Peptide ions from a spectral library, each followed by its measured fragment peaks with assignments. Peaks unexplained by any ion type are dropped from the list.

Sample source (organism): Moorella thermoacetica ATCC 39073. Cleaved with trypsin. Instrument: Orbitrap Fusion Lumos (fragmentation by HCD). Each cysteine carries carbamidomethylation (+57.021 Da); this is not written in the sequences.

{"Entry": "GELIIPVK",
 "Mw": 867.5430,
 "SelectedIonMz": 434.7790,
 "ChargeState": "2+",
 "mzs": [129.10, 130.09, 147.11, 159.08, 169.13, 187.07, 197.13, 199.18, 211.14, 227.18, 246.18, 300.16, 310.21, 325.22, 343.23, 456.32, 569.40, 682.49],
 "intensities": [87, 89, 210, 336, 111, 290, 120, 208, 46, 159, 71, 134, 33, 34, 999, 349, 183, 204],
 "ion": ["y1-H2O+", "y1-NH3+", "y1+", "a2+", "int. PV-CO", "b2+", "int. PV", "int. LI-CO", "int. IP", "int. LI", "y2+", "b3+", "int. IPV", "y3-H2O+", "y3+", "y4+", "y5+", "y6+"]}
Reliability: confident, 99%

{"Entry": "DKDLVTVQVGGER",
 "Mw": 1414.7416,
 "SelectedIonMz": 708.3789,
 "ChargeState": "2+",
 "mzs": [175.12, 200.14, 226.12, 228.13, 244.13, 341.15, 359.16, 418.21, 472.24, 645.33, 744.40, 845.45, 944.52, 1057.60, 1172.63],
 "intensities": [146, 163, 127, 99, 161, 134, 267, 89, 190, 240, 245, 999, 628, 304, 507],
 "ion": ["y1+", "int. VQ-CO", "b2-H2O+", "int. VQ", "b2+", "b3-H2O+", "b3+", "y4+", "b4+", "y6+", "y7+", "y8+", "y9+", "y10+", "y11+"]}
Reliability: confident, 99%

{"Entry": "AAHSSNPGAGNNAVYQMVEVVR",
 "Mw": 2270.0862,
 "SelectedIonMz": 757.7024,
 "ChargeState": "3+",
 "mzs": [110.07, 136.08, 175.12, 502.30, 539.74, 550.24, 566.75, 568.25, 575.26, 601.37, 722.32, 732.41, 793.36, 860.47, 1023.53, 1122.60],
 "intensities": [117, 613, 196, 153, 154, 119, 109, 230, 328, 183, 115, 386, 160, 345, 999, 331],
 "ion": ["immonium H", "immonium Y", "y1+", "y4+", "b12++", "b6-H2O+", "b13-NH3++", "b6+", "b13++", "y5+", "b8+", "y6+", "b9+", "y7+", "y8+", "y9+"]}
Reliability: confident, 99%